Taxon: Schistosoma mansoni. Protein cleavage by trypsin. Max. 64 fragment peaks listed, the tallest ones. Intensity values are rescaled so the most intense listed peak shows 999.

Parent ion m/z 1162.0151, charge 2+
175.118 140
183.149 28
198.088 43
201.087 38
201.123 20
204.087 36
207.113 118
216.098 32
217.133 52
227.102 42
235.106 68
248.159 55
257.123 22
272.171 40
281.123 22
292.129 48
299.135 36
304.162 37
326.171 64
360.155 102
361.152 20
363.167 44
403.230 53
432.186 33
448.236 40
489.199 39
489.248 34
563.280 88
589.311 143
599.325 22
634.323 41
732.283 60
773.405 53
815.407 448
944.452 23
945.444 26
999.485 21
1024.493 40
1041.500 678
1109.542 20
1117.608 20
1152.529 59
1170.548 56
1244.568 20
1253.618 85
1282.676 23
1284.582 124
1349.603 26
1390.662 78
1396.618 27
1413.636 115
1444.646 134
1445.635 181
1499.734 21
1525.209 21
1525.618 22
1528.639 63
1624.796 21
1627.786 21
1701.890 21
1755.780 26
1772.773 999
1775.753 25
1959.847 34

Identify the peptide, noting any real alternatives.
AYQSTPFDENEPEPEWVER (very strong)

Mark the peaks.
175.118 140 y1+
183.149 28 unassigned
198.088 43 internal QS-H2O
201.087 38 unassigned
201.123 20 unassigned
204.087 36 unassigned
207.113 118 a2+
216.098 32 internal QS
217.133 52 unassigned
227.102 42 internal EP
235.106 68 b2+
248.159 55 unassigned
257.123 22 unassigned
272.171 40 unassigned
281.123 22 unassigned
292.129 48 internal YQ
299.135 36 unassigned
304.162 37 y2+
326.171 64 unassigned
360.155 102 internal PFD
361.152 20 unassigned
363.167 44 b3+
403.230 53 y3+
432.186 33 b4-H2O+
448.236 40 unassigned
489.199 39 internal PFDE
489.248 34 unassigned
563.280 88 unassigned
589.311 143 y4+
599.325 22 unassigned
634.323 41 unassigned
732.283 60 internal PFDENE
773.405 53 unassigned
815.407 448 y6+
944.452 23 y7+
945.444 26 unassigned
999.485 21 unassigned
1024.493 40 y8-NH3+
1041.500 678 y8+
1109.542 20 unassigned
1117.608 20 unassigned
1152.529 59 y9-H2O+
1170.548 56 y9+
1244.568 20 unassigned
1253.618 85 unassigned
1282.676 23 unassigned
1284.582 124 y10+
1349.603 26 unassigned
1390.662 78 unassigned
1396.618 27 y11-NH3+
1413.636 115 y11+
1444.646 134 unassigned
1445.635 181 unassigned
1499.734 21 unassigned
1525.209 21 unassigned
1525.618 22 unassigned
1528.639 63 y12+
1624.796 21 unassigned
1627.786 21 unassigned
1701.890 21 unassigned
1755.780 26 y14-NH3+
1772.773 999 y14+
1775.753 25 unassigned
1959.847 34 unassigned

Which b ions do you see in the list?
b2 and b3.